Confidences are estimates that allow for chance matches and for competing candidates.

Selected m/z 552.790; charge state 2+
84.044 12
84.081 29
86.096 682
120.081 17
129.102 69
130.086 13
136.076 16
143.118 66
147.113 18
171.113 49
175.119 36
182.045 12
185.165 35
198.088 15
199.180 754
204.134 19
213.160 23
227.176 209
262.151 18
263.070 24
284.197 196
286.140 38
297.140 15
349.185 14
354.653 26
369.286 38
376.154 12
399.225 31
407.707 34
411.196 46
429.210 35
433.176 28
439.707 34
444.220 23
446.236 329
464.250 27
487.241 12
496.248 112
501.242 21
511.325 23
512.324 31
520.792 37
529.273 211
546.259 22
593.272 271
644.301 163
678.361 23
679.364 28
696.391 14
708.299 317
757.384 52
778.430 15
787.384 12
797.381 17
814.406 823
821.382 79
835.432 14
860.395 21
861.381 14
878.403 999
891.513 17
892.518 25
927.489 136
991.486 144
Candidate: ILGLDM[Oxidation]PSSR
Certainty: 0.99
Mods: oxidation on M6
Molecular formula: C46H81N13O16S
Intensity explained: 91%
Bonds covered: 9 of 9
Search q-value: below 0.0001
Measured neutral mass: 1103.565 Da
What each peak is:
imm. L/I	86.096
internal LG-CO	143.118
internal LG	171.113
y1	175.119
a2	199.180
b2	227.176
y2	262.151
internal DM[Oxidation]	263.070
b3	284.197
internal GLD	286.140
y5++	297.140
y3	349.185
y6++	354.653
internal LDM[Oxidation]	376.154
internal LGLD	399.225
y8-CH4SO++	407.707
y7++	411.196
y4-NH3	429.210
internal GLDM[Oxidation]	433.176
y8++	439.707
y4	446.236
y9-CH4SO++	464.250
y9-H2O++	487.241
y9++	496.248
prec-CH4SO++	520.792
y5-CH4SO	529.273
y5	593.272
y6-CH4SO	644.301
y6	708.299
y7-CH4SO	757.384
y8-CH4SO	814.406
y7	821.382
y8-H2O	860.395
y8-NH3	861.381
y8	878.403
y9-CH4SO	927.489
y9	991.486

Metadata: Taxonomy: Lathyrus oleraceus. Experimental condition: material: chloroplast membrane fraction; extract: sucrose gradient membrane fraction, in-gel tryptic digest. Protein cleavage by trypsin. Note that the instrument was Orbitrap Eclipse.